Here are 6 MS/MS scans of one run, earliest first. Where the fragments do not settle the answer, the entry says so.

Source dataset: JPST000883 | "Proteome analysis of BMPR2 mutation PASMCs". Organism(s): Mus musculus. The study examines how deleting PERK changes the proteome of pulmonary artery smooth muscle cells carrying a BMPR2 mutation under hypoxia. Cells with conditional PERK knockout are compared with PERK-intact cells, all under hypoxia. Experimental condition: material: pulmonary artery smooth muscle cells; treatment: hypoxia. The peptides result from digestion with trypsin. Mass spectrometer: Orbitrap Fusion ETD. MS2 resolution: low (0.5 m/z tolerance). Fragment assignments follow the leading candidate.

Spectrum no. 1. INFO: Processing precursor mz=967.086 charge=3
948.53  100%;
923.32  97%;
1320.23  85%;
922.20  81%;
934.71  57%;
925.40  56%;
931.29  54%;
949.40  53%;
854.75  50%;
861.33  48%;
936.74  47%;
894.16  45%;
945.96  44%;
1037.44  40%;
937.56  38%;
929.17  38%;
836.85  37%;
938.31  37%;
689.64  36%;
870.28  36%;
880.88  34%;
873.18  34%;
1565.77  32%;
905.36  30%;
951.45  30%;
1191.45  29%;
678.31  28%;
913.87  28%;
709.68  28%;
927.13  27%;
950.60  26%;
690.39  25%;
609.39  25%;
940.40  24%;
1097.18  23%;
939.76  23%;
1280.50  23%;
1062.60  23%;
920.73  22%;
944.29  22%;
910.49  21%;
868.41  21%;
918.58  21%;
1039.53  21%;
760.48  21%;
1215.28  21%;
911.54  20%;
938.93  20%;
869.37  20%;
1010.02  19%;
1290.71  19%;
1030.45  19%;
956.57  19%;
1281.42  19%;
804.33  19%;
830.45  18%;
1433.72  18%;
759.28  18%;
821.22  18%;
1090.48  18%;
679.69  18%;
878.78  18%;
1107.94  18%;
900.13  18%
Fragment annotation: y(11) 1280.50; y(14) 1565.77; y(25)(2+) 1320.23; y(26)(3+) 923.32; b(15)(2+) 759.28; y(11) isotope 1281.42
Peptide: MKSSSSVTTSEAHPSTPC[+57.0215]SSDDSDLER as its M+1 isotope
Estimated confidence: 0.55
Competing matches: -

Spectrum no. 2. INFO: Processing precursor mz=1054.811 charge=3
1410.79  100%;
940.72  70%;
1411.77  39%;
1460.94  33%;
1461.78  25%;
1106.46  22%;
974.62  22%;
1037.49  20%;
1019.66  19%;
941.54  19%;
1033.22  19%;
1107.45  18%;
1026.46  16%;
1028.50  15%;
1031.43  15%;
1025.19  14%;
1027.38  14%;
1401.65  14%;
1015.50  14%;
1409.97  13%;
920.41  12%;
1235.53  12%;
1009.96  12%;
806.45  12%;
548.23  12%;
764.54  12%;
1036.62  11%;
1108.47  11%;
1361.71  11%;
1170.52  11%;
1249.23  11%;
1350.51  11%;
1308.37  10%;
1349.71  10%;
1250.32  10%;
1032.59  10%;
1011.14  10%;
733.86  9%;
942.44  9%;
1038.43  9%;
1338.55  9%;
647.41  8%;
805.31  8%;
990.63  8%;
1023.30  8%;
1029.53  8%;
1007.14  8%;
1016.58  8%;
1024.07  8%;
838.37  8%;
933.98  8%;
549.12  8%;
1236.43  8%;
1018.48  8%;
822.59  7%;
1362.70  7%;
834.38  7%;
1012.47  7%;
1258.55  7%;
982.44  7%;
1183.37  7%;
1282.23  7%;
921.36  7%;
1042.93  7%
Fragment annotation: y(4) 548.23; y(5) 647.41; y(7) 805.31; y(8) 920.41; y(10) 1106.46; y(11) 1235.53; y(25)(2+) 1361.71; y(26)(2+) 1409.97; y(26)(3+) 940.72; y(27)(2+) 1460.94; b(19)(2+) 1028.50; y(9)-H2O 1031.43; b(14)-H2O(2+) 733.86; b(19)-H2O(2+) 1019.66; y(8) isotope 921.36; y(9)-H2O isotope 1032.59; y(10) isotope 1107.45; y(11) isotope 1236.43
Peptide: QLTPPEGSSKSEQDQAENEGEDSAVLMER as its M+1 isotope
Estimated confidence: 0.35
Competing matches: QLTPPEGSSKSEQDQAEN[+0.9840]EGEDSAVLMER [0.20]; QLTPPEGSSKSEQDQ[+0.9840]AENEGEDSAVLMER [0.10]; QLTPPEGSSKSEQ[+0.9840]DQAENEGEDSAVLMER [0.10]

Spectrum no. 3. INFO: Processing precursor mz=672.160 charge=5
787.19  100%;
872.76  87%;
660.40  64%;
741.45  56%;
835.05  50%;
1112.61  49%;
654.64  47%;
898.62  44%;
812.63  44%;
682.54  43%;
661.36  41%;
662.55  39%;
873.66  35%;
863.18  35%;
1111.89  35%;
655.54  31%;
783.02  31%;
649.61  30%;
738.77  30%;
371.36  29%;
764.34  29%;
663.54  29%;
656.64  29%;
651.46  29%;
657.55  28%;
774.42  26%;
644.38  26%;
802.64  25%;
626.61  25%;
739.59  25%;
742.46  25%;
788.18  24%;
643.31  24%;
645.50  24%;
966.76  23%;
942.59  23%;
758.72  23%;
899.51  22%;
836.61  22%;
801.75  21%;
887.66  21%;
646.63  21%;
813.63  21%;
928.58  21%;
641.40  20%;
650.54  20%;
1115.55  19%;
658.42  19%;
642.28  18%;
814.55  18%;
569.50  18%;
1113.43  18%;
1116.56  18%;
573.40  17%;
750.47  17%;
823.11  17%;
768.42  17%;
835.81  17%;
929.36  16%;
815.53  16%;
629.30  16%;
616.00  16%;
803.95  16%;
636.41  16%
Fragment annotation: y(5) 573.40; y(6) 644.38; y(7) 741.45; y(7)(2+) 371.36; y(20)(2+) 1111.89; b(22)(3+) 835.05; b(23)(3+) 872.76; b(7)-H2O 774.42; y(7) isotope 742.46
Peptide: VLLSLEHGVWAPNLHFHNPNPEIPALLDGR as its M+1 isotope
Estimated confidence: 0.50
Competing matches: -

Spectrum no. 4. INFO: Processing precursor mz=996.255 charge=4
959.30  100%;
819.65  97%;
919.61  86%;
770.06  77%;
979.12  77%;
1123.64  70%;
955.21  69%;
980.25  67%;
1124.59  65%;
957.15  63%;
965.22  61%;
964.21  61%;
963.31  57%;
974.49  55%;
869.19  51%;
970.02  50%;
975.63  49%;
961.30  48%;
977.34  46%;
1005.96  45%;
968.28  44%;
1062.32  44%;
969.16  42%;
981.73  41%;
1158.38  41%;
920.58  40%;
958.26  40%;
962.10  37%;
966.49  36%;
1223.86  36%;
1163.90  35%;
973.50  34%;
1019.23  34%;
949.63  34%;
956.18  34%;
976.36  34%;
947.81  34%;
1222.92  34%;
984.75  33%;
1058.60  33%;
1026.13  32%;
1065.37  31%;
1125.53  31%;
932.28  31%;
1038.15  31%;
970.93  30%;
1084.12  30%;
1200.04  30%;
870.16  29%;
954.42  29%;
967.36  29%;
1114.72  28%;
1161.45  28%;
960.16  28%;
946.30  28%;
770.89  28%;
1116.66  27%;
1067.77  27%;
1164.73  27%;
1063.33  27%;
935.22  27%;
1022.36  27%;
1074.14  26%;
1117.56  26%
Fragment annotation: none
Peptide: no reliable match

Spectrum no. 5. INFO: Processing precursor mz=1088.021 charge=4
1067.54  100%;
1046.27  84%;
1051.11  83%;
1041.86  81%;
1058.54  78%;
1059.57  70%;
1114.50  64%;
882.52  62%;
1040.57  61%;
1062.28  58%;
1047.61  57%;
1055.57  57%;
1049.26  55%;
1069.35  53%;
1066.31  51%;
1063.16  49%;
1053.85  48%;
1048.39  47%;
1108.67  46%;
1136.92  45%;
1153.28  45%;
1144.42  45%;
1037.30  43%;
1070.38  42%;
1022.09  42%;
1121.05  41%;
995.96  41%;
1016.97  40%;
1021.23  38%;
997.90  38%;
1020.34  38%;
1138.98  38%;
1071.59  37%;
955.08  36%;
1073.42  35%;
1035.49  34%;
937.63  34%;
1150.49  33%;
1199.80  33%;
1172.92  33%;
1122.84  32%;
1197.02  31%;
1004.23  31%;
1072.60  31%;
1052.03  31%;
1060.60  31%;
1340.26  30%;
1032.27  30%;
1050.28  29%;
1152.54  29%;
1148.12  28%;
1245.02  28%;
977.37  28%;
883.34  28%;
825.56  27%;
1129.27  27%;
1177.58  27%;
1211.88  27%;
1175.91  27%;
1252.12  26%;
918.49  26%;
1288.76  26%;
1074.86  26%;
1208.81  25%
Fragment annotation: y(8) 825.56; y(9) 882.52; y(11) 1108.67; y(19)(2+) 1040.57; y(30)(3+) 1148.12; b(21)(2+) 1199.80; y(9) isotope 883.34
Peptide: NSMSFSGPVEDMFGYTVQQYENEEGKWVLIGSPLVGQPK as its M+1 isotope
Estimated confidence: 0.45
Competing matches: N[+0.9840]SMSFSGPVEDMFGYTVQQYENEEGKWVLIGSPLVGQPK [0.10]
The extra dalton could be deamidation or an isotope peak.

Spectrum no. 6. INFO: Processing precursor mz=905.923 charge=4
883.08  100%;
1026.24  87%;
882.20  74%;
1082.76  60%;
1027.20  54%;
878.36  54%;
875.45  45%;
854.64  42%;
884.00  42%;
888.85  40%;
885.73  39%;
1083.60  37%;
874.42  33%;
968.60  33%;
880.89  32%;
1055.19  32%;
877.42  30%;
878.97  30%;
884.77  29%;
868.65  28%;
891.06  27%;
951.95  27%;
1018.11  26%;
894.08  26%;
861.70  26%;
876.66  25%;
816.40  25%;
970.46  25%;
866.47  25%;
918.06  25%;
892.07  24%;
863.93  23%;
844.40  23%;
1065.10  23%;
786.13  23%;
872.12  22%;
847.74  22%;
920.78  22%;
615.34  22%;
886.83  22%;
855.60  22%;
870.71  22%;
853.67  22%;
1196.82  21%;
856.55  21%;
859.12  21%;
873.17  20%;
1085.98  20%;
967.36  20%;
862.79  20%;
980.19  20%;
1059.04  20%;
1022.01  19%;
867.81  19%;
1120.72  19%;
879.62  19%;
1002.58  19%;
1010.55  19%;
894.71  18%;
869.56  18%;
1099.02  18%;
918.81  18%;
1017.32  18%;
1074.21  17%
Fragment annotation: y(15)(2+) 918.06; y(16)(2+) 968.60; y(17)(2+) 1026.24; y(18)(2+) 1082.76; y(20)(2+) 1196.82; b(9) 1002.58; b(20)(2+) 1085.98
Peptide: QVVIDGETC[+57.0215]LLDILDTAGQEEYSAMRDQYMR as its M+1 isotope
Estimated confidence: 0.55
Competing matches: Q[+0.9840]VVIDGETC[+57.0215]LLDILDTAGQEEYSAMRDQYMR [0.05]